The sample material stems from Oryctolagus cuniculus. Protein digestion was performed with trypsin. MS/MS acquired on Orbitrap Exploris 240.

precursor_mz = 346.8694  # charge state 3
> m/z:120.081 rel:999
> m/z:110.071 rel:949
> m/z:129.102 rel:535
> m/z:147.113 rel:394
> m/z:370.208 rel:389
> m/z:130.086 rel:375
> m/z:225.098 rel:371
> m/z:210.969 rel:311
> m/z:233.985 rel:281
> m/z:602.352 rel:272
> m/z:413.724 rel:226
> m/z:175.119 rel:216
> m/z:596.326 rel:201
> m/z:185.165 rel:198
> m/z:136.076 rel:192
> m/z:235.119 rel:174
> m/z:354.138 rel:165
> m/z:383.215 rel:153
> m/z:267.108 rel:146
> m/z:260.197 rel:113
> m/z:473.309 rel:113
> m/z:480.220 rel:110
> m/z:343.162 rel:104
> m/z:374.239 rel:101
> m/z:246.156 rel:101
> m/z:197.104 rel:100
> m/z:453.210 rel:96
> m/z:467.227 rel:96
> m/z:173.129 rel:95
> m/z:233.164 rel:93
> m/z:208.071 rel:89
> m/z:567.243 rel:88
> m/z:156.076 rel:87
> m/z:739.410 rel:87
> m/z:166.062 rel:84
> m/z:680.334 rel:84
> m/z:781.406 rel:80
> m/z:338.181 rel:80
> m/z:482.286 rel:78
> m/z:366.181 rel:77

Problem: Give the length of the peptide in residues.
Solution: 9 residues.

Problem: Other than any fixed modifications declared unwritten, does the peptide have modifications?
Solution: The answer is no.

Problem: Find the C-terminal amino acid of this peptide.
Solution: Lysine (K)

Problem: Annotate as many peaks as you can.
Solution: 147.113 (y1), 260.197 (y2), 374.239 (y3), 473.309 (y4), 602.352 (y5), 739.410 (y6), 370.208 (y6 2+), 413.724 (y7 2+), 129.102 (y1-H2O), 130.086 (y1-NH3), 185.165 (a2), 338.181 (internal LSH), 343.162 (internal EVN), 354.138 (internal SHE), 453.210 (internal SHEV), 467.227 (internal LSHE), 480.220 (internal HEVN), 110.071 (immonium H)

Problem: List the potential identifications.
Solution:
- VLSHEVNLK: 99%
Apparently also in the isolation window: FLGQNVHAR [z=3] - 175.119 (y1), 246.156 (y2), 383.215 (y3), 482.286 (y4), 596.326 (y5), 781.406 (y7)